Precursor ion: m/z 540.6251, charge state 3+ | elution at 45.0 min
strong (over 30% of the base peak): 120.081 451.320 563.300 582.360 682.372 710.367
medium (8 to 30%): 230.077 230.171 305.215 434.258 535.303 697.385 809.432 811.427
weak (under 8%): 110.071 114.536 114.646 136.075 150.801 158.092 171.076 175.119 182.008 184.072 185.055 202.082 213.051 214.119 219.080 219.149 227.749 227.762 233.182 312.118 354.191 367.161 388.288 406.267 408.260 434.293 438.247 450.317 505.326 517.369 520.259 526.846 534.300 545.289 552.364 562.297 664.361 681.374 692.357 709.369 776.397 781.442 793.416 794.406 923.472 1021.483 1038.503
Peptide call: [TMTpro]-EEFVNDMK[TMTpro]
Est. probability: 0.99
Modifications: a TMTpro tag on the N-terminus and a TMTpro tag on K8 | Calculated mass: 1618.8522 Da | Precursor error: +0.8 ppm | Matched intensity: 82% | Bonds covered: 7 of 7 | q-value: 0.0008 | Protein's organism: Homo sapiens | Precursor neutral mass: 1618.853 Da | Residues whose order the peaks leave open: none
Annotation: 120.081: immonium F, 202.082: internal-ND-CO, 214.119: internal-VN, 230.077: internal-ND, 305.215: intact tag, 406.267: a1+, 434.258: b1+, 434.293: y1-NH3+, 451.320: y1+, 535.303: a2+, 545.289: b2-H2O+, 563.300: b2+, 582.360: y2+, 682.372: a3+, 692.357: b3-H2O+, 697.385: y3+, 710.367: b3+, 781.442: a4+, 793.416: y4-H2O+, 794.406: y4-NH3+, 809.432: b4+, 811.427: y4+, 923.472: b5+, 1021.483: b6-NH3+, 1038.503: b6+

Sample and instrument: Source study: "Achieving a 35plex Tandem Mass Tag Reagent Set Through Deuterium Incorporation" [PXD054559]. Organism of origin: Homo sapiens. Recorded for this sample: material: cells. enzyme=trypsin. Ions fragmented via HCD.